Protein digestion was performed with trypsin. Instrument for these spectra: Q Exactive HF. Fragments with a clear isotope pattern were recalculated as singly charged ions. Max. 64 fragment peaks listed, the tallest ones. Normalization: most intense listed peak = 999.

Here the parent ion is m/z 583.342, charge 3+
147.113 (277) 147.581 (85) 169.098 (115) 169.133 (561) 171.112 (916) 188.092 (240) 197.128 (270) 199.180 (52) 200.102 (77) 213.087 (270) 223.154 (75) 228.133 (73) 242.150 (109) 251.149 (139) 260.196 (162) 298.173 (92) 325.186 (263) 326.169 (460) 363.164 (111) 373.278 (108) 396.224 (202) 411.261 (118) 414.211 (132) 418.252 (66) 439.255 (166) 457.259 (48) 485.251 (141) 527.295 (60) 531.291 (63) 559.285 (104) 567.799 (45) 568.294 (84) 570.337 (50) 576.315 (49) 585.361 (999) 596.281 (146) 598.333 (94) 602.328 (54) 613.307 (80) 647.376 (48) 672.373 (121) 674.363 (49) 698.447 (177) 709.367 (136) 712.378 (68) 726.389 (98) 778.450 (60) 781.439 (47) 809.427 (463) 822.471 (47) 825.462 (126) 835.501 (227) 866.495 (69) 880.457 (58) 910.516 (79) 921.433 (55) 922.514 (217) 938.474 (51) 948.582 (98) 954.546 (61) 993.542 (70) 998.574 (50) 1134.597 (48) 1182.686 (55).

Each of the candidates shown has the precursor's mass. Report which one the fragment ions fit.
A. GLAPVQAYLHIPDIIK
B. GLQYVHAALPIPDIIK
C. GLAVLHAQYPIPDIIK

A, that is, GLAPVQAYLHIPDIIK. Series b and y, matched ions: 11 for A, 6 for B and 7 for C.

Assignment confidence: 99%
Peak annotations: 585.361 y5+ | 171.112 b2+ | 326.169 int. IPD | 147.113 y1+ | 325.186 int. PVQ | 835.501 y7+ | 396.224 int. APVQ | 698.447 y6+ | 439.255 int. IPDI | 260.196 y2+ | 485.251 int. AYLH | 414.211 int. YLH | 672.373 int. PVQAYL | 363.164 int. QAY | 242.150 b3+ | 373.278 y3+ | 559.285 int. PVQAY | 948.582 y8+ | 418.252 y7++ | 527.295 int. YLHI | 1182.686 y10+